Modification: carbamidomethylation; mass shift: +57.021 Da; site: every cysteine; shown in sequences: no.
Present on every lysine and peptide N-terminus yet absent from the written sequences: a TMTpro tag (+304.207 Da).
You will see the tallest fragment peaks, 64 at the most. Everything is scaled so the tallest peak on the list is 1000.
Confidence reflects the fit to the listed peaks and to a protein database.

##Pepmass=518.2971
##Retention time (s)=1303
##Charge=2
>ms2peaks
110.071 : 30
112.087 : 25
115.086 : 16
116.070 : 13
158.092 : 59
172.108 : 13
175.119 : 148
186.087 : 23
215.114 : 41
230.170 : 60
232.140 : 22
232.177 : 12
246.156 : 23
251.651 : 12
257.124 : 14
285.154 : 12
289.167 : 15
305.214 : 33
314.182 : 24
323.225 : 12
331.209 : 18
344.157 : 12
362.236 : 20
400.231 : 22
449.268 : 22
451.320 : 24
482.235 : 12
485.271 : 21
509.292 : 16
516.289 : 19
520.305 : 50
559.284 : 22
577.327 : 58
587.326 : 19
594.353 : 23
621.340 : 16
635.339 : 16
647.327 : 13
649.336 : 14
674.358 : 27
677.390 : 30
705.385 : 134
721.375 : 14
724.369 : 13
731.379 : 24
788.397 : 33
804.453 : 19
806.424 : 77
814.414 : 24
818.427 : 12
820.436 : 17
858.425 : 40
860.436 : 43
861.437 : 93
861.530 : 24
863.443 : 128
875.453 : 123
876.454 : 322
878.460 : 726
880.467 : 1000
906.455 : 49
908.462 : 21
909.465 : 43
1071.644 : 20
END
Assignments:
- y1, 175.12
- y2, 232.14
- y3, 331.21
- y5, 516.29
- y6, 587.33
- y7, 674.36
- b1, 362.24
- b2, 449.27
- b3, 520.31
- b4, 577.33
- b5, 705.39
- b6, 804.45
- y1-NH3, 158.09
- y2-NH3, 215.11
- y3-NH3, 314.18
- a5, 677.39
- precursor-H2O 2+, 509.29
- R-NH3 immonium, 112.09
- cleaved tag, 305.21
Ranking: {"GSAGQVGR": 0.99}
Precursor error: +0.3 ppm; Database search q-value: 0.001; Residues the ladder does not order: none

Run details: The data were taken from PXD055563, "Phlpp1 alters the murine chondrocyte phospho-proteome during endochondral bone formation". Taxon: Mus musculus. The sample: material: chondrocytes; extract: total protein (unenriched); fraction: 07. Proteins were cut into peptides with trypsin. Instrument = Orbitrap Fusion Lumos.